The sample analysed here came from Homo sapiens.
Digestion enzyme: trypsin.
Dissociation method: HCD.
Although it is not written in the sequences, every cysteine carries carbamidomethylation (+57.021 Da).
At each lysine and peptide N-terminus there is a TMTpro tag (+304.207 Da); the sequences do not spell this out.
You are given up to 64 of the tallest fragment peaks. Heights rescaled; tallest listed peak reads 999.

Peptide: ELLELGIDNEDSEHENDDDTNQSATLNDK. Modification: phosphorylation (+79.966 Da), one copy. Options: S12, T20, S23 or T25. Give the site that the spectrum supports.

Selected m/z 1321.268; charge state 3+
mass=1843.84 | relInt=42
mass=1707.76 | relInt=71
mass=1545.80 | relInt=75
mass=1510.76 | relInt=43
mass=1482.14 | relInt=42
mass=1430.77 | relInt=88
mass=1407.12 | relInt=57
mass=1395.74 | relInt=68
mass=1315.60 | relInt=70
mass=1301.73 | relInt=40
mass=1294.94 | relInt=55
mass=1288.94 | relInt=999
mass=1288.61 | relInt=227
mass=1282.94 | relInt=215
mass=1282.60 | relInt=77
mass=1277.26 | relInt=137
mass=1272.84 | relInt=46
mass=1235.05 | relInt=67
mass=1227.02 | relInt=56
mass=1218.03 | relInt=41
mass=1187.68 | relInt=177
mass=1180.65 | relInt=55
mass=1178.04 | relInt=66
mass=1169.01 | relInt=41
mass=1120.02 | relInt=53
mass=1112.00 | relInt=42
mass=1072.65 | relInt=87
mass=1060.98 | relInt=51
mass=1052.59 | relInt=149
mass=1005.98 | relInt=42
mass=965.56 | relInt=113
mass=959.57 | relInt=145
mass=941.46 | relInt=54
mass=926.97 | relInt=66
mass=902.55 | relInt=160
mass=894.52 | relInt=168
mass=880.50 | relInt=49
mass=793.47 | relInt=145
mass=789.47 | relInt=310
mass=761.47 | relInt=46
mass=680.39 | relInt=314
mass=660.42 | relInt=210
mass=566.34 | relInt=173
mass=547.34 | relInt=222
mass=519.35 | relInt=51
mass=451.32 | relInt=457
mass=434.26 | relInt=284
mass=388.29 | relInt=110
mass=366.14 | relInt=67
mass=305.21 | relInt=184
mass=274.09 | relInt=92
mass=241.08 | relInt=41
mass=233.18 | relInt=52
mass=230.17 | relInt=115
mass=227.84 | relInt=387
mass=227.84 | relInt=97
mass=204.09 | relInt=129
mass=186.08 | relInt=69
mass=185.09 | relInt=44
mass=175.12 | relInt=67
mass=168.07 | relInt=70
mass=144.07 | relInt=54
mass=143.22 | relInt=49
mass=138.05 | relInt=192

The fragment evidence, y16 2+ at 1060.98, y10 at 1395.74 and y11 at 1510.76, agrees with S12 but not with T20. For y7 at 1052.59, y8 at 1180.65 and y10 at 1395.74, S12 gives a match and placement on S23 gives none. A modification at S12 accounts for y5 at 894.52, y6 at 965.56 and y7 at 1052.59, whereas one at T25 does not. Answer: S12 (ELLELGIDNEDS[+79.9663]EHENDDDTNQSATLNDK).

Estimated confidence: near certain
Peaks accounted for: y1 = 451.32 | y2 = 566.34 | y3 = 680.39 | y4 = 793.47 | y5 = 894.52 | y6 = 965.56 | y7 = 1052.59 | y8 = 1180.65 | y10 = 1395.74 | y11 = 1510.76 | y16 2+ = 1060.98 | b1 = 434.26 | b2 = 547.34 | b3 = 660.42 | b4 = 789.47 | b5 = 902.55 | b6 = 959.57 | b7 = 1072.65 | b8 = 1187.68 | b9 = 1301.73 | b10 = 1430.77 | b11 = 1545.80 | b17 2+ = 1169.01 | b17-H3PO4 2+ = 1120.02 | b19-H3PO4 2+ = 1235.05 | a2 = 519.35 | a4 = 761.47 | p-H3PO4 3+ = 1288.61 | p-NH3 3+ = 1315.60 | intact tag = 305.21 | p-H3PO4 3+ iso1 = 1288.94